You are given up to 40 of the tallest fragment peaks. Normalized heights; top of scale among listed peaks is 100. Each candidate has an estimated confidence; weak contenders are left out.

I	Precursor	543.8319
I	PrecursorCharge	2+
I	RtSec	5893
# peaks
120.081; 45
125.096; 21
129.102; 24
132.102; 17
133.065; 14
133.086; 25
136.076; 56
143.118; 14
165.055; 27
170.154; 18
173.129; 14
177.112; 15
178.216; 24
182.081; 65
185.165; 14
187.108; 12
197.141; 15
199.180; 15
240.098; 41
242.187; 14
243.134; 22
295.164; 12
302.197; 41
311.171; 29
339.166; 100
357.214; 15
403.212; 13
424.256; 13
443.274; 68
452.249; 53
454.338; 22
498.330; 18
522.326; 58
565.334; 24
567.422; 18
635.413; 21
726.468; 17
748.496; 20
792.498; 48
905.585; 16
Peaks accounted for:
136.076  imm. Y
182.081  y1
240.098  b2
242.187  int(LK)
295.164  y2
311.171  a3
339.166  b3
424.256  a4
452.249  b4
454.338  int(VLLK)
522.326  y4
565.334  b5
635.413  y5
748.496  y6
792.498  b7
905.585  b8
Plausible peptides:
1. [Gln->pyro-Glu]-QQVLLKVLY: 99%
Monoisotopic mass: 1085.6485 Da | Explained intensity: 53% | Bonds covered: 6 of 8 | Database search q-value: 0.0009 | Source protein: Importin-7 (IPO7, O95373) | Protein positions: 301-309 | Precursor neutral mass: 1085.649 Da | Order not fixed by the main ion series: Q1-Q2, K6-V7

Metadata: Sample species: Homo sapiens. Sample details: extract: HLA-I bound peptides (immunoprecipitation). Digestion enzyme: none used. Fragment spectra were generated by HCD and measured on Orbitrap Fusion Lumos.